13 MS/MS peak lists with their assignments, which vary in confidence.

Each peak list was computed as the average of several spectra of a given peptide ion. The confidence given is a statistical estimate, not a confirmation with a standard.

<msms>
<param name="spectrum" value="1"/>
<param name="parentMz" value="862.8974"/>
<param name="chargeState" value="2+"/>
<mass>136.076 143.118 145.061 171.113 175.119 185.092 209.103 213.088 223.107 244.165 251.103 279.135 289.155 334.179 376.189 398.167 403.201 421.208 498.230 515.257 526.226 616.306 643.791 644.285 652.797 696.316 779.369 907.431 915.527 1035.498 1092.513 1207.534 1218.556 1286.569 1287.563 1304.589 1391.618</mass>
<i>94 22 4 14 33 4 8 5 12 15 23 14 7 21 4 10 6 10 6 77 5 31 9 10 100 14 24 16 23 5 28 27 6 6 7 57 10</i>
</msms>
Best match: GIYSPN[Deamidated]GQQYTPQDR
ID confidence: high
Bonds covered: 10 of 14
From protein: Pyruvate dehydrogenase E1 component (aceE, P0AFG8)
Species: Escherichia coli
Peak assignments: y11++ 652.797; imm(Y) 136.076; y4 515.257; y11 1304.589; y1 175.119; y5 616.306; y9 1092.513; y10 1207.534; y6 779.369; internal YS 251.103; a2 143.118; b3 334.179; y7 907.431; b2 171.113; y12++ 696.316; internal YS-CO 223.107; y12 1391.618; y11-NH3++ 644.285; b4 421.208; internal PN[Deamidated]GQ 398.167; y11-H2O++ 643.791; y11-NH3 1287.563; y4-NH3 498.230; b4-H2O 403.201; y11-H2O 1286.569; internal PN[Deamidated] 213.088; internal PN[Deamidated]GQQ 526.226; internal SP 185.092

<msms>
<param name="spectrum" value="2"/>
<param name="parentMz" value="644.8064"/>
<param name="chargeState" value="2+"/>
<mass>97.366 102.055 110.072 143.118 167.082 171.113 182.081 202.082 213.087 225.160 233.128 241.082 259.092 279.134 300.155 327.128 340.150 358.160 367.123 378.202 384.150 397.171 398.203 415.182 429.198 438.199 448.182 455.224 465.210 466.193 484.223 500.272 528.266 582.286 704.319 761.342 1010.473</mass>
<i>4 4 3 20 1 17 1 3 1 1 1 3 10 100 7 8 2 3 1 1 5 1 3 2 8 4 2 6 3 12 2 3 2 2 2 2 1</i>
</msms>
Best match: GIEEVGPN[Deamidated]NVPY
ID confidence: low
Other candidates: GIEEVGPNN[Deamidated]VPY (low)
The site of the modification is ambiguous.
From protein: Tryptophanase (tnaA, P0A853)
Species: Escherichia coli
Peak assignments for the first candidate: y2 279.134; a2 143.118; b2 171.113; internal EE 259.092; internal PN[Deamidated]N 327.128; b4 429.198; b3 300.155; internal GPN[Deamidated]N 384.150; imm(E) 102.055; internal EE-H2O 241.082; internal EEV 358.160; a5 500.272; y7 761.342; internal EEV-H2O 340.150; y6 704.319; b5 528.266; internal EEVG 415.182; y3 378.202; y1 182.081; b10 1010.473; internal PN[Deamidated] 213.087

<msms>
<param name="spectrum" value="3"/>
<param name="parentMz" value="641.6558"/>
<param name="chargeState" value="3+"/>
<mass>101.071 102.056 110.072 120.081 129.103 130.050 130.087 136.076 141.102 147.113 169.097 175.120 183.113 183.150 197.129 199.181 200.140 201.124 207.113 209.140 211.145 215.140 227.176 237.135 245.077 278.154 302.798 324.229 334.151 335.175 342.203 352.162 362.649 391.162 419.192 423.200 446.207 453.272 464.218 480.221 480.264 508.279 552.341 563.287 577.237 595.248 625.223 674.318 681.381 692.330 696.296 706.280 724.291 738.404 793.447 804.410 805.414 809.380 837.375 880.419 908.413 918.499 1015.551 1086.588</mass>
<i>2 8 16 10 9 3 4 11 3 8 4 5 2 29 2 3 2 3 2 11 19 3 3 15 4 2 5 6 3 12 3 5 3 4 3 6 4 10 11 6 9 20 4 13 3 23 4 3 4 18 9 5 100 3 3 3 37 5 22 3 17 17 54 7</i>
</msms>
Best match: HVDAGDEIAPLLEVEGMK
ID confidence: high
Bonds covered: 16 of 17
Peak assignments: b7 724.291; y9 1015.551; y7 805.414; internal PL-CO 183.150; b6 595.248; b8 837.375; y9++ 508.279; internal PL 211.145; y6 692.330; b9 908.413; y8 918.499; imm(H) 110.072; b2 237.135; y5 563.287; y3 335.175; y4 464.218; a2 209.140; internal PLLE 453.272; y1-H2O 129.103; a7 696.296; y1 147.113; imm(E) 102.056; y10 1086.588; internal PLL 324.229; b5 480.221; b4 423.200; a8 809.380; b3 352.162; b7-H2O 706.280; internal DE 245.077; y1-NH3 130.087; internal AP 169.097; internal PLLEVE 681.381; internal PLLEV 552.341; y4-H2O 446.207; b7++ 362.649; y6-H2O 674.318; internal LL-CO 199.181; b3-H2O 334.151; internal LL 227.176; b6-H2O 577.237; internal AP-CO 141.102; internal LEV 342.203; a9 880.419; b8++ 419.192; y2 278.154

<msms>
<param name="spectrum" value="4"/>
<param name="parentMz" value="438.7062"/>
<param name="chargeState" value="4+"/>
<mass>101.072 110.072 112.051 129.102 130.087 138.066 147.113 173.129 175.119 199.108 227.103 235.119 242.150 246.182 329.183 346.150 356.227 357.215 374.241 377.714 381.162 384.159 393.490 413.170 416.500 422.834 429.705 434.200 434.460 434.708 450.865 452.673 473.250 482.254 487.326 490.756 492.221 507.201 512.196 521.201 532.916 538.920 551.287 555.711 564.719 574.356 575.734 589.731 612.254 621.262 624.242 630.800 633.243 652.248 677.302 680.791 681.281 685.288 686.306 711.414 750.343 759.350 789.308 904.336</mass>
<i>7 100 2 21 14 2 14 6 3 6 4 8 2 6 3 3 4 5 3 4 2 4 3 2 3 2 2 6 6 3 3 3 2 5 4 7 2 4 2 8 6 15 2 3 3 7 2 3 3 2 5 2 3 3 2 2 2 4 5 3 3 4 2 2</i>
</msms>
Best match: HPEQC[Carbamidomethyl]HHDHSIQVK
ID confidence: high
Bonds covered: 11 of 13
Peak assignments: imm(H) 110.072; y1-H2O 129.102; y13+++ 538.920; y1 147.113; y1-NH3 130.087; b2 235.119; b8++ 521.201; y5 574.356; imm(Q) 101.072; p-H2O++++ 434.200; internal PE-CO 199.108; y2 246.182; y8++ 482.254; y3-NH3 357.215; b10-H2O++ 624.242; y4 487.326; internal PE 227.103; y12++ 759.350; y3-H2O 356.227; y3 374.241; y12-H2O++ 750.343; b9+++ 393.490; b10++ 633.243; b3-H2O 346.150; b9++ 589.731; b5 652.248; y6 711.414; internal SIQ 329.183; b8-H2O++ 512.196; internal IQ 242.150; b11-NH3++ 681.281; y10++ 630.800; b6 789.308; y8-H2O++ 473.250; b4 492.221

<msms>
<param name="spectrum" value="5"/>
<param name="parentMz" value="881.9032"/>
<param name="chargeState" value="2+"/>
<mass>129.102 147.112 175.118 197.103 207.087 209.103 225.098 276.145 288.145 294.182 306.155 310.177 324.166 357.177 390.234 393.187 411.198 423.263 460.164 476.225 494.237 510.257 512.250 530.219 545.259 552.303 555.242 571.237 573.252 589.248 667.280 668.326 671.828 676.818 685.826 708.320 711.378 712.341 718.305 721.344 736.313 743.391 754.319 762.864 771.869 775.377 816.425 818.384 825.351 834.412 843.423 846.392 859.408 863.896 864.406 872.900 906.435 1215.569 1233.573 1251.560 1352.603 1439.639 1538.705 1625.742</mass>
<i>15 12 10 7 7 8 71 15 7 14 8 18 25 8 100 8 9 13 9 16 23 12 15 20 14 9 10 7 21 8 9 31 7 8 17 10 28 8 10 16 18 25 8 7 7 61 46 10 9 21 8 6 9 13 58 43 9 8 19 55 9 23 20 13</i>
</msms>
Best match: HSVSTPSLEASHHATSD
ID confidence: high
Bonds covered: 11 of 16
From protein: HTH-type transcriptional regulator GalR (galR, P03024)
Species: Escherichia coli
Peak assignments: b2 225.098; y12 1251.560; p-H2O++ 872.900; b3 324.166; b5-H2O 494.237; y14 1439.639; y5 530.219; y15 1538.705; b13++ 685.826; b14++ 721.344; b5 512.250; y16 1625.742; y6 667.280; y8 825.351; b4 411.198; y13 1352.603; b12-H2O 1215.569; internal HA 209.103; b14-H2O++ 712.341; b3-H2O 306.155; b4-H2O 393.187; a2 197.103; b15++ 771.869; b2-H2O 207.087; b15-H2O++ 762.864

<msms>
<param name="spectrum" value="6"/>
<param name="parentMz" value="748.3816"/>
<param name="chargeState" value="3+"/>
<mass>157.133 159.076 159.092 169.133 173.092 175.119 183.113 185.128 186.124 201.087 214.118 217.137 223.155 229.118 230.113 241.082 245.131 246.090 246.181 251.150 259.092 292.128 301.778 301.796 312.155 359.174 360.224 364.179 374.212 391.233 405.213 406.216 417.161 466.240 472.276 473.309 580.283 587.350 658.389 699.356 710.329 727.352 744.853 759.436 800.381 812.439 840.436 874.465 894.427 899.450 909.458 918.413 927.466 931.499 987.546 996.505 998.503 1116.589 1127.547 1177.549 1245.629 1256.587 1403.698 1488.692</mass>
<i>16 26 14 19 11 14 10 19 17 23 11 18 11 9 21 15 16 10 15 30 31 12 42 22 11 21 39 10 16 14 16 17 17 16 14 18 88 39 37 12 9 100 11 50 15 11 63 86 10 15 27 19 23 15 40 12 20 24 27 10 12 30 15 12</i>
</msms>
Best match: HLSQNFISAEELDTANLNVK
ID confidence: high
Bonds covered: 16 of 19
From protein: Uncharacterized protein YdhJ (ydhJ, P76185)
Species: Escherichia coli
Peak assignments: b6 727.352; b5 580.283; y8 874.465; b7 840.436; y7 759.436; y9 987.546; y3 360.224; y5 587.350; y6 658.389; internal EE 259.092; b11 1256.587; b2 251.150; b10 1127.547; b8-H2O 909.458; internal SA 159.076; y10 1116.589; internal AE 201.087; b8 927.466; b9 998.503; y4 473.309; internal NV-CO 186.124; internal SAEE 417.161; b4 466.240; internal EE-H2O 241.082; y2 246.181; y13 1403.698; a6 699.356; y11 1245.629; internal TA 173.092; a7 812.439; a2 223.155; internal NV 214.118; b6++ 364.179; b6-NH3 710.329; internal LD 229.118

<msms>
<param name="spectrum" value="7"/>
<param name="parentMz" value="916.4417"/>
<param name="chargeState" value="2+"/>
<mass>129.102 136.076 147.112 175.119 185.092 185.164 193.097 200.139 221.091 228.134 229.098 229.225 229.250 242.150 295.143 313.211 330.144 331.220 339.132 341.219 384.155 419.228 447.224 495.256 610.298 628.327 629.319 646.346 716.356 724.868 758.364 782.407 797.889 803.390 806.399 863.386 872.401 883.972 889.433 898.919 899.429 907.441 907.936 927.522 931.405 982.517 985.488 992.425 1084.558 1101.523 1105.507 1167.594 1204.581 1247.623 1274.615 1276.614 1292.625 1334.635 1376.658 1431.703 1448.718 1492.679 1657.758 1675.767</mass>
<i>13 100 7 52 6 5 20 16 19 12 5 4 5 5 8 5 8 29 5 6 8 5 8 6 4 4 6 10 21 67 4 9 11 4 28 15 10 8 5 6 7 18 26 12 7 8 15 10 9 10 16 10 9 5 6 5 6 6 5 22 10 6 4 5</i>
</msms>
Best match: GYYPSYVLNEWERR
ID confidence: fairly high
Bonds covered: 6 of 13
From protein: 6-phospho-beta-glucosidase BglA (bglA, Q46829)
Species: Escherichia coli
Peak assignments: imm(Y) 136.076; y11++ 724.868; y1 175.119; y2 331.220; y12++ 806.399; p-NH3++ 907.936; y11-NH3 1431.703; y11-NH3++ 716.356; a2 193.097; b2 221.091; p-H2O++ 907.441; internal LN-CO 200.139; y7-NH3 985.488; internal LN 228.134; y12-NH3++ 797.889; y6-NH3 872.401; y11 1448.718; y4 646.346; y8-NH3 1084.558; b3 384.155; internal PSYV 447.224; y4-NH3 629.319; internal PS 185.092; y10-NH3 1334.635; y2-H2O 313.211; y6 889.433; y9-NH3 1247.623; b13 1657.758; y5-NH3 758.364; y4-H2O 628.327

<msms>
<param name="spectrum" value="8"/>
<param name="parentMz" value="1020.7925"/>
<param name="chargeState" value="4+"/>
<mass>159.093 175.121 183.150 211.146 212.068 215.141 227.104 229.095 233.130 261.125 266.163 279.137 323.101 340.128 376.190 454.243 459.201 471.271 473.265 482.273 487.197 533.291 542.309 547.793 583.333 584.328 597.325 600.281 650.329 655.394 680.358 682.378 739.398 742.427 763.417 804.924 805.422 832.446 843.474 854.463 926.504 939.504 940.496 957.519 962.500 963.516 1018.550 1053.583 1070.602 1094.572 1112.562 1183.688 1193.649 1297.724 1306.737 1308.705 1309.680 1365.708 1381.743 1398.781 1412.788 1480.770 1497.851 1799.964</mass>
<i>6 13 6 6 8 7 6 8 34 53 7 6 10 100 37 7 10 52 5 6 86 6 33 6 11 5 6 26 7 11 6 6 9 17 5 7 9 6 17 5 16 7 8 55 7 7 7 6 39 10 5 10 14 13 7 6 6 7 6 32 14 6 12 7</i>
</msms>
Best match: HKAPTDLSLMVLGNM[Oxidation]VTNLINTSIAPAQRQAIANSFAR
ID confidence: fairly high
Bonds covered: 11 of 37
From protein: UPF0352 protein YejL (yejL, P0AD24)
Species: Escherichia coli
Peak assignments: b11 1193.649; y1 175.121; b10 1094.572; b14++ 739.398; b27+++ 940.496; b2 266.163; b9 963.516; b12 1306.737; b6 650.329; b26-H2O++ 1365.708; b13++ 682.378; b11++ 597.325; b10++ 547.793; b9++ 482.273; b8-H2O 832.446; b7 763.417; b9-H2O++ 473.265

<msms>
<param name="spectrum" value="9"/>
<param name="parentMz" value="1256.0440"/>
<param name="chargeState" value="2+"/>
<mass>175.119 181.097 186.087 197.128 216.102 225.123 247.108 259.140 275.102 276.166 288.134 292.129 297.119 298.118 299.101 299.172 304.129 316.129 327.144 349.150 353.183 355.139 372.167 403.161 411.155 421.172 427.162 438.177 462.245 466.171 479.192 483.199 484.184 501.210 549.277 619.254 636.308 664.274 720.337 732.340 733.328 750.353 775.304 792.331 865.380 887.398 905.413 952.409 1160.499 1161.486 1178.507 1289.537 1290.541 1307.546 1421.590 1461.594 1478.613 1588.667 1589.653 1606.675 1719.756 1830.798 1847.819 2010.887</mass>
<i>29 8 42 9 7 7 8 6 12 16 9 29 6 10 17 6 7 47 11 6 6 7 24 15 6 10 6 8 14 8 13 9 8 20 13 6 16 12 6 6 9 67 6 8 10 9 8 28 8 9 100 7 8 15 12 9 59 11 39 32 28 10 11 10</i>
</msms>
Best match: GQWEYQIQGNEPESDNSSWTR
ID confidence: high
Bonds covered: 18 of 20
Peak assignments: y10 1178.507; y6 750.353; y13 1478.613; internal WE 316.129; b2 186.087; y14-NH3 1589.653; y14 1606.675; internal YQ 292.129; y1 175.119; y15 1719.756; y8 952.409; b3 372.167; b4 501.210; y5 636.308; y2 276.166; y11 1307.546; internal EYQ-H2O 403.161; y3 462.245; y4 549.277; internal WEY 479.192; b5 664.274; y12 1421.590; y14-H2O 1588.667; y16 1847.819; y16-NH3 1830.798; y17 2010.887; internal WE-H2O 298.118; y7 865.380; internal EYQ 421.172; internal WT 288.134; y6-NH3 733.328; y10-NH3 1161.486; y13-NH3 1461.594; b7-H2O 887.398; b4-H2O 483.199; b7 905.413; b4-NH3 484.184; y11-H2O isotope 1290.541; y10-H2O 1160.499; b6 792.331; y11-H2O 1289.537; b3-NH3 355.139; y2-NH3 259.140; y6-H2O 732.340; internal IQG 299.172; b6-NH3 775.304

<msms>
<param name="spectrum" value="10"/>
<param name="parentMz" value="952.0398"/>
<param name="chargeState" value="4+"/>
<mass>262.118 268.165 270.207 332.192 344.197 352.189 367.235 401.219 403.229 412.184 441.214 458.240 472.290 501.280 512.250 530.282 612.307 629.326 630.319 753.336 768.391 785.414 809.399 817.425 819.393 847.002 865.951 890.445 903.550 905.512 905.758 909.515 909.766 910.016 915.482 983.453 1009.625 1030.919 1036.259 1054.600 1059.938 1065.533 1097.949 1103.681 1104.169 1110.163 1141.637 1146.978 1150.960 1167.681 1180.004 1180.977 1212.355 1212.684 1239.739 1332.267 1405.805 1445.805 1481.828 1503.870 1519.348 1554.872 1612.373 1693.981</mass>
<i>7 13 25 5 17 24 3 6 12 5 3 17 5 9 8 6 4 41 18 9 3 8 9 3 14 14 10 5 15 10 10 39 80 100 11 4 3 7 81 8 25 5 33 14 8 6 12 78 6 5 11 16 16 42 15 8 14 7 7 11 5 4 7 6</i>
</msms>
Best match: GIPVFNAPFSNTRSVAELVIGELLLLLRGVPEANAK
ID confidence: fairly high
Bonds covered: 15 of 35
From protein: D-3-phosphoglycerate dehydrogenase (serA, P0A9T0)
Species: Escherichia coli
Peak assignments: y34++++ 2nd isotope 910.016; y29+++ 1036.259; y34++++ isotope 909.766; y32+++ 1146.978; y34+++ isotope 1212.684; y6 629.326; y34++++ 909.515; y31+++ 1097.949; y30+++ 1059.938; y6 isotope 630.319; internal PVF 344.197; internal PVFN 458.240; y34+++ 1212.355; y17++ 903.550; y16++ 847.002; b3 268.165; y4 403.229; y33+++ 1180.004; y10 1054.600; y8 785.414; y11 1167.681; y3 332.192; internal PEAN 412.184; y6-NH3 612.307; b4 367.235; y19++ 1009.625; y8-NH3 768.391

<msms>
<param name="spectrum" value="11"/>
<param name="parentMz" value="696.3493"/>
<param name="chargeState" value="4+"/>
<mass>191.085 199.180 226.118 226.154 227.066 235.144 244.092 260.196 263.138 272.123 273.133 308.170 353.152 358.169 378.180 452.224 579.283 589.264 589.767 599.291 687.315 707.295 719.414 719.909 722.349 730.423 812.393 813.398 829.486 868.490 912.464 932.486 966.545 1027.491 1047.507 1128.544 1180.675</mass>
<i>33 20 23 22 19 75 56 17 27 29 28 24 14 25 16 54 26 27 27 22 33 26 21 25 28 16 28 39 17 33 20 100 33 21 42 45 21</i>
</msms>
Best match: HSQVFSTAEDN[Deamidated]QSAVTIHVLQGERK
ID confidence: fairly high
Bonds covered: 8 of 24
From protein: Chaperone protein DnaK (dnaK, P0A6Y8)
Species: Escherichia coli
Peak assignments: b4 452.224; y8 966.545; y13++ isotope 719.909; b5 599.291; y10 1180.675; y13++ 719.414; y7 829.486; y6 730.423; b3 353.152

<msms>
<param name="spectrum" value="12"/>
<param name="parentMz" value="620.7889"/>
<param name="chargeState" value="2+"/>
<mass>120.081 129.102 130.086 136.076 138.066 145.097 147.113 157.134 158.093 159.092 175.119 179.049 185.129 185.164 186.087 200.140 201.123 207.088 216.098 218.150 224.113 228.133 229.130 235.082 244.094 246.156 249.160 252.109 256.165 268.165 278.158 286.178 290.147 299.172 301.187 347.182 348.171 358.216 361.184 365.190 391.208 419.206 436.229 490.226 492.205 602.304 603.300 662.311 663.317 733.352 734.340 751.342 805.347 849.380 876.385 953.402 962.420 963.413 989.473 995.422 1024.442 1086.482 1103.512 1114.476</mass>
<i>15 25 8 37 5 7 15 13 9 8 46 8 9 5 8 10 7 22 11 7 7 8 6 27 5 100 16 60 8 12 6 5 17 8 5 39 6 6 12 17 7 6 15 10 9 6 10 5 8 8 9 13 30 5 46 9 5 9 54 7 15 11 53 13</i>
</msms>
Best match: HNLAWEEDAR
ID confidence: high
Bonds covered: 8 of 9
From protein: Putative acyl-CoA dehydrogenase AidB (aidB, P33224)
Species: Escherichia coli
Peak assignments: y2 246.156; b2 252.109; y8 989.473; y9 1103.512; y7 876.385; y1 175.119; b3-H2O 347.182; y6 805.347; b2-NH3 235.082; b3 365.190; b4 436.229; internal LA-CO 157.134; y3 361.184; y9-NH3 1086.482; y4 490.226; internal NL-CO 200.140; y1-NH3 158.093; internal LA 185.129; imm(W) 159.092; internal NLA 299.172; internal NL 228.133; a2 224.113; b8 995.422; b4-NH3 419.206; y2-NH3 229.130

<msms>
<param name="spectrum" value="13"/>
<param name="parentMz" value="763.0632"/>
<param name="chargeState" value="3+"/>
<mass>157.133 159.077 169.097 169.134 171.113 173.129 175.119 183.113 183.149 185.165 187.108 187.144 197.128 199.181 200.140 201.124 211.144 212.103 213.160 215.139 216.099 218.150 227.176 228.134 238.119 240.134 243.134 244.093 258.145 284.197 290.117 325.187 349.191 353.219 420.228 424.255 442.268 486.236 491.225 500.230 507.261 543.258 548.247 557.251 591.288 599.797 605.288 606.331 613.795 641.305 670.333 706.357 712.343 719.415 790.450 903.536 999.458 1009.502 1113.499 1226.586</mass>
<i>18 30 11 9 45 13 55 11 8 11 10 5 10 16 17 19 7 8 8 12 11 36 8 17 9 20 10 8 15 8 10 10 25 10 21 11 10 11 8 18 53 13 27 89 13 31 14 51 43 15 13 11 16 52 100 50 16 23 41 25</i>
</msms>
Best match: GTPGTFTHAGTENLLALVSAMAK
ID confidence: fairly high
Bonds covered: 9 of 22
From protein: D-tagatose-1,6-bisphosphate aldolase subunit GatY (gatY, P0C8J6)
Species: Escherichia coli
Peak assignments: y8 790.450; y5 507.261; y7 719.415; y6 606.331; y9 903.536; y2 218.150; b2 159.077; y3 349.191; y4 420.228; internal VSA-H2O 240.134; y2-NH3 201.124; a3 228.134; y2-H2O 200.140; internal PGTFTH 641.305; internal VSA 258.145; b6-H2O 543.258; internal SAM 290.117; b3-H2O 238.119; internal ALV 284.197

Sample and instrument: Organism of origin: Escherichia coli. Fragmentation used: HCD.